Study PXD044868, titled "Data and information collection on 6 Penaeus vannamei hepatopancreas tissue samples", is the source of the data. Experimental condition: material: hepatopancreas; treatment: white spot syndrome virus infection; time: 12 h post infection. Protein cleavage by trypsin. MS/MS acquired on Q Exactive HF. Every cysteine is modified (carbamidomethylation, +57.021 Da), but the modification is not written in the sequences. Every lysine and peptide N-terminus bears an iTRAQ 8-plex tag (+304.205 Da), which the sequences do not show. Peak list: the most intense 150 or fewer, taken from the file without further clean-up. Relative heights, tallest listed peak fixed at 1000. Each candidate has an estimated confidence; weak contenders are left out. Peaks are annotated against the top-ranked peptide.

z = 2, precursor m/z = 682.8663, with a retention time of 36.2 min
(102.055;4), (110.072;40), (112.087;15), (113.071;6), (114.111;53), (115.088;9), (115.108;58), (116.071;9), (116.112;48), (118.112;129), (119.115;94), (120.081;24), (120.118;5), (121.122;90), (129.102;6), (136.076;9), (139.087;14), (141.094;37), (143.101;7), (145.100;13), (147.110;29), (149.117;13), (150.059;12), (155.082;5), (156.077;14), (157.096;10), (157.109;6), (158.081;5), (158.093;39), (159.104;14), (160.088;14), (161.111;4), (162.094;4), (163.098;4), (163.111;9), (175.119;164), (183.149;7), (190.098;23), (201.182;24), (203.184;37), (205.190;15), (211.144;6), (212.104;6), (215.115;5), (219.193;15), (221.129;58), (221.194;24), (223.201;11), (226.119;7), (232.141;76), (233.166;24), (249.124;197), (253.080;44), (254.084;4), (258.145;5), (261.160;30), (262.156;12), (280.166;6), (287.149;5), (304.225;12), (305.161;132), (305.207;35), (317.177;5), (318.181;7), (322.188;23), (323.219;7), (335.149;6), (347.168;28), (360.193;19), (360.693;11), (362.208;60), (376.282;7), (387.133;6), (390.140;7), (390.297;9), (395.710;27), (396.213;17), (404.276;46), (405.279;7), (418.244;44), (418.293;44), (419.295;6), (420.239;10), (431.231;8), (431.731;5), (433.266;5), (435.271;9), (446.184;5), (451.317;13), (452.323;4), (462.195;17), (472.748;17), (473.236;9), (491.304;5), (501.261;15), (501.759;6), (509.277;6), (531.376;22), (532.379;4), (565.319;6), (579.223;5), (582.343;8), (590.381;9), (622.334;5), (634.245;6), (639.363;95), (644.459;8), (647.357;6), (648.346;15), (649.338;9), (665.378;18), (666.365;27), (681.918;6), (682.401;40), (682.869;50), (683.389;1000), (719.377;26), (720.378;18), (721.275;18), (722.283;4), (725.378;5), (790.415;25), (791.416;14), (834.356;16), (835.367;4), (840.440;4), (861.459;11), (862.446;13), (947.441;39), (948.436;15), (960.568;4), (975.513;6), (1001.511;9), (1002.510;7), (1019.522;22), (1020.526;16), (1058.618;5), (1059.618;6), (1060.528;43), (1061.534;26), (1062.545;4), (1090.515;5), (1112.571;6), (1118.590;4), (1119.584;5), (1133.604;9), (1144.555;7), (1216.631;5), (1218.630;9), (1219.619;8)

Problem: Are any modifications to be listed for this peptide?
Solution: The answer is no.

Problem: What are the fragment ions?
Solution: 175.12 y1 +R, 232.14 y2 +G, 347.17 y3 +D, 462.20 y4 +D, 634.25 y6 +GD, 721.28 y7 +S, 834.36 y8 +L, 947.44 y9 +L, 418.29 b1 +I, 531.38 b2 +L, 644.46 b3 +L, 1133.60 b8, 157.11 y1-H2O, 158.09 y1-NH3, 215.12 y2-NH3, 390.30 a1, 682.87 precursor^2+, 258.15 LSG internal, 112.09 immonium R-NH3, 114.11 reporter ion, 115.11 reporter ion, 116.11 reporter ion, 118.11 reporter ion, 119.12 reporter ion, 120.12 reporter ion, 121.12 reporter ion, 419.30 b1 isotope, 532.38 b2 isotope, 722.28 y7 isotope, 835.37 y8 isotope, 948.44 y9 isotope

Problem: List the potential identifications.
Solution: ILLSGDDDGR - 99%

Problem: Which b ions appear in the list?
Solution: b1, b2, b3 and b8.